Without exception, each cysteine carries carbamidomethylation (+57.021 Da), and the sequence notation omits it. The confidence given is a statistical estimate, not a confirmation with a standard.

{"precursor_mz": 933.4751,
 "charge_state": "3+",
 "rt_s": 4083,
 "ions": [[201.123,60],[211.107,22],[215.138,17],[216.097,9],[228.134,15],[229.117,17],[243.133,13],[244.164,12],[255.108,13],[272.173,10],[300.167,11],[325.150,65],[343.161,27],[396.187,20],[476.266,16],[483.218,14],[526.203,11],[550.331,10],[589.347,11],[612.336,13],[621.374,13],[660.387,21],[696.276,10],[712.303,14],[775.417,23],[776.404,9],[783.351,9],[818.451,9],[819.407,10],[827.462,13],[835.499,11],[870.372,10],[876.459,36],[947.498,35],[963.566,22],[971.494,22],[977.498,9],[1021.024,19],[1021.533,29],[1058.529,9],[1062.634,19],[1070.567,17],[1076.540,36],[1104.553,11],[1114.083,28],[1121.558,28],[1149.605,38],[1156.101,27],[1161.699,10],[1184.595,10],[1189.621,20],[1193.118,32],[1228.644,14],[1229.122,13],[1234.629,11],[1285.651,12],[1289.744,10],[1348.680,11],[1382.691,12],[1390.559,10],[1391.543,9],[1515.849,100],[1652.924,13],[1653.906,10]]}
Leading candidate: EVNASASVVCEHPEQVVQTLAYVIR
Certainty: 99%
Competing matches: none
Modifications: only the fixed ones; Elemental formula: C121H196N34O40S; Intensity explained: 57%; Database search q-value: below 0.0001; Source protein: YtoQ family protein (PHATRDRAFT_46550, B7G1L9); Protein's organism: Phaeodactylum tricornutum; Neutral mass: 2797.403 Da; Residues whose order the peaks leave open: E1-V2, C10-E11, P13-E14, T19-L20, Y22-R25
Explained peaks: 201.123 a2, 211.107 b2-H2O, 215.138 internal TL, 228.134 internal QV, 229.117 b2, 325.150 b3-H2O, 343.161 b3, 396.187 b4-H2O, 483.218 b5-H2O, 550.331 y4, 621.374 y5, 818.451 y14-NH3^2, 835.499 y7, 963.566 y8, 971.494 y16^2, 1021.024 y17^2, 1021.533 y17^2 iso1, 1062.634 y9, 1070.567 y18^2, 1114.083 y19^2, 1149.605 y20^2, 1161.699 y10, 1184.595 y21-NH3^2, 1193.118 y21^2, 1228.644 y22^2, 1285.651 y23^2, 1289.744 y11, 1515.849 y13, 1652.924 y14

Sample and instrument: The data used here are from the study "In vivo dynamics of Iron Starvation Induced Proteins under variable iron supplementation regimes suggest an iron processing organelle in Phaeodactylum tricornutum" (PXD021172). The sample material stems from Phaeodactylum tricornutum. Sample details: material: cells. Proteins were proteolysed with trypsin. MS instrument: Q Exactive Plus.